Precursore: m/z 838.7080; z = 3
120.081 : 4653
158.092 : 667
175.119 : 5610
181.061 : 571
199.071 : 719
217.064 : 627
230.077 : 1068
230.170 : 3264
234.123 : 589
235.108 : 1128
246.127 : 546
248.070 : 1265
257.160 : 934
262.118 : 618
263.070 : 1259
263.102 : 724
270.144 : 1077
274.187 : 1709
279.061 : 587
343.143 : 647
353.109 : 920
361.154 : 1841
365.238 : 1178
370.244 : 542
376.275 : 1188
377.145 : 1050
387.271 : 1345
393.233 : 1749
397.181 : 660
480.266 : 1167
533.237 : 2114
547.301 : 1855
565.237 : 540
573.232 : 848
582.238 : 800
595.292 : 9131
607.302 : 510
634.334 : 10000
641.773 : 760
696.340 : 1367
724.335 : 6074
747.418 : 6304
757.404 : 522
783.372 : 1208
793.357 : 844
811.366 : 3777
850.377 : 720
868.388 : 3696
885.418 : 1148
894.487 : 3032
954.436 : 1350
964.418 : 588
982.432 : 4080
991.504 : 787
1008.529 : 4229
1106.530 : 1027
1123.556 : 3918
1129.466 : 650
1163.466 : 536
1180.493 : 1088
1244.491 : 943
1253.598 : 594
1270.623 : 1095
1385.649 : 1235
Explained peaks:
175.119 → y(1)
274.187 → y(2)
387.271 → y(3)
547.301 → y(4)
634.334 → y(5)
747.418 → y(6)
894.487 → y(7)
1008.529 → y(8)
1123.556 → y(9)
1270.623 → y(10)
1385.649 → y(11)
393.233 → b(1)
480.266 → b(2)
595.292 → b(3)
724.335 → b(4)
811.366 → b(5)
868.388 → b(6)
982.432 → b(7)
1129.466 → b(8)
1244.491 → b(9)
158.092 → y(1)-17
257.160 → y(2)-17
370.244 → y(3)-17
991.504 → y(8)-17
1106.530 → y(9)-17
1253.598 → y(10)-17
793.357 → b(5)-18
850.377 → b(6)-18
964.418 → b(7)-18
1180.493 → b(9)-64
365.238 → a(1)
696.340 → a(4)
783.372 → a(5)
954.436 → a(7)
230.077 → internal-DN
234.123 → internal-NF-28
235.108 → internal-DF-28
248.070 → internal-SC[Carbamidomethyl]
262.118 → internal-NF
263.070 → internal-M[Oxidation]D
263.102 → internal-DF
343.143 → internal-ISC[Carbamidomethyl]-18
361.154 → internal-ISC[Carbamidomethyl]
377.145 → internal-FDN
120.081 → Imm-F
230.170 → cleaved tag
First choice: [TMT6plex]-YSDESGNM[Oxidation]DFDNFISC[Carbamidomethyl]LVR
ID confidence: 99%
PTMs: a TMT 6/10/11-plex tag on the N-terminus, oxidation on M8 and carbamidomethylation on C16
Chemical formula: C104[13C]4H161N26[15N]O38S2
Monoisotopic mass: 2513.1042 Da
Error: -0.8 ppm
Matched intensity: 87%
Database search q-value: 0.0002
Source protein: Calpain small subunit 1 (CAPNS1, P04632)
Protein positions: 217-235
Order not fixed by the main ion series: none

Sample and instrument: The origin of the sample is Homo sapiens. Recorded for this sample: material: lung tissue; clinical group: never-smoker lung adenocarcinoma without EGFR or ALK alteration; extract: tryptic peptides, high-pH reversed-phase fraction, global proteome; fraction: 16. enzyme=trypsin. Instrument: Q Exactive (fragmentation by HCD).